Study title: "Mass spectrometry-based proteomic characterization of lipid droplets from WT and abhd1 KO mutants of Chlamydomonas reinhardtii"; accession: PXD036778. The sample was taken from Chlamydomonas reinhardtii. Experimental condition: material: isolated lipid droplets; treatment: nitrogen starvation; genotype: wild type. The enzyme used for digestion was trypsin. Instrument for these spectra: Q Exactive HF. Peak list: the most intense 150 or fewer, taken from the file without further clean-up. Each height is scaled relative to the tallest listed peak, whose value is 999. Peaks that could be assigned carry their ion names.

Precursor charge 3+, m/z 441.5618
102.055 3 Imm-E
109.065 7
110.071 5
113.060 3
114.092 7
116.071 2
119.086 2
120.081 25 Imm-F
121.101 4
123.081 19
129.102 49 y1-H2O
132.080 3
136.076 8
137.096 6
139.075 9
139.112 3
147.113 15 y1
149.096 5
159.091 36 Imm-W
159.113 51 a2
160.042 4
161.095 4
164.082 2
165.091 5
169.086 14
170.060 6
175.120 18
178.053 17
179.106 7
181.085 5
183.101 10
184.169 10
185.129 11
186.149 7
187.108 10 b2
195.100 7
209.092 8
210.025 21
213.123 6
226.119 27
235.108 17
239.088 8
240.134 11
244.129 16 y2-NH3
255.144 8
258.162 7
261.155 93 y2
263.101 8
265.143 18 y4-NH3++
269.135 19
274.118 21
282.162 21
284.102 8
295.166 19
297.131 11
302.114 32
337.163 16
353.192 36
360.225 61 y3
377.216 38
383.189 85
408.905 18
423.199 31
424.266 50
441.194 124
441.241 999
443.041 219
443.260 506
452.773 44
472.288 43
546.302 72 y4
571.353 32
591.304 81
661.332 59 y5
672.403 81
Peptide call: SVKEFADWVNK, near certain, 99%
Mods: none | Chemical formula: C61H91N15O18 | Error: -2.3 ppm | Neutral mass: 1321.664 Da | Order not fixed by the main ion series: S1-V2, K3-A6